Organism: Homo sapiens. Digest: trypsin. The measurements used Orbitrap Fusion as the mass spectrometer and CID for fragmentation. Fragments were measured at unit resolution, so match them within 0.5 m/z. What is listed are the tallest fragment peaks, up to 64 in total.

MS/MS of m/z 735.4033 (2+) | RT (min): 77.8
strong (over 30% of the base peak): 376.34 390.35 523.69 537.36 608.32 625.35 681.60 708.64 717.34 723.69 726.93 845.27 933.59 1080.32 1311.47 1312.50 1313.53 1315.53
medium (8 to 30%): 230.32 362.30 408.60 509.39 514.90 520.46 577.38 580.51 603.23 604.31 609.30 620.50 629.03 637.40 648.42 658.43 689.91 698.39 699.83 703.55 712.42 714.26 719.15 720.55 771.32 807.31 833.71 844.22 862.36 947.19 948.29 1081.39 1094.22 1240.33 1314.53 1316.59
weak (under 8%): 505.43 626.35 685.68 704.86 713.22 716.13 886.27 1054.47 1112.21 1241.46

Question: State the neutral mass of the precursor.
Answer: 1468.792 Da, found by subtracting 1.00728 from the m/z and multiplying the difference by 2.

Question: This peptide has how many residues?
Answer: 8 amino acid residues.

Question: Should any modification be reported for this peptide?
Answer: Yes. Modification list: a TMT 6/10/11-plex tag on the N-terminus, carbamidomethylation on C1 and a TMT 6/10/11-plex tag on K8.

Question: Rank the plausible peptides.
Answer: [+229.1629]-C[+57.0215]FAQPNFK[+229.1629]
Estimated probability: 0.99

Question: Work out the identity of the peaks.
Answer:
362.30  a1
376.34  y1
390.35  b1
505.43  y2-H2O
509.39  a2
537.36  b2
580.51  a3
608.32  b3
609.30  b3 isotope
620.50  y3-NH3
637.40  y3
933.59  y6

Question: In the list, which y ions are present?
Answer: y1, y3 and y6.

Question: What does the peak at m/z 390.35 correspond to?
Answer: m/z 390.35, ion b1, the first residue (C), charge 1+.